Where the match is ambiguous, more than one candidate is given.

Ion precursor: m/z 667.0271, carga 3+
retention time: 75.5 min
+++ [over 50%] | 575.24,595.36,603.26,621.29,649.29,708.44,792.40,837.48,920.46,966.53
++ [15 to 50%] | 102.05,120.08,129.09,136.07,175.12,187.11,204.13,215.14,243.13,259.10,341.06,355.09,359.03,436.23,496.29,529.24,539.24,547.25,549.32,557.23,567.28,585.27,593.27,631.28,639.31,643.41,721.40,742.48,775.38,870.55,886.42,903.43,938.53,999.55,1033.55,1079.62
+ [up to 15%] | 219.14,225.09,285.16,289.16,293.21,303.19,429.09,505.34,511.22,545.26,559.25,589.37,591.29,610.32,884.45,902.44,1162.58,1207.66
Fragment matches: 966.53 = b8 | 792.40 = y6 | 920.46 = y7 | 837.48 = b7 | 595.36 = b5 | 708.44 = b6 | 102.05 = immonium E | 120.08 = immonium F | 549.32 = y4 | 903.43 = y7-17 | 1079.62 = b9 | 436.23 = y3 | 496.29 = b4 | 1033.55 = y8 | 938.53 = a8 | 175.12 = y1 | 775.38 = y6-17 | 1207.66 = b10 | 1162.58 = y9 | 902.44 = y7-18 | 289.16 = y2
Shortlist:
1. RIPEVLEELQQDLFNR | 0.99
PTMs: none
Calculated mass: 1998.0534 Da
Error: +3.0 ppm
Bonds covered: 11 of 15
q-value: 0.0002
Stretches of unproven order: R1-E4, Q11-D12

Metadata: Digested with trypsin.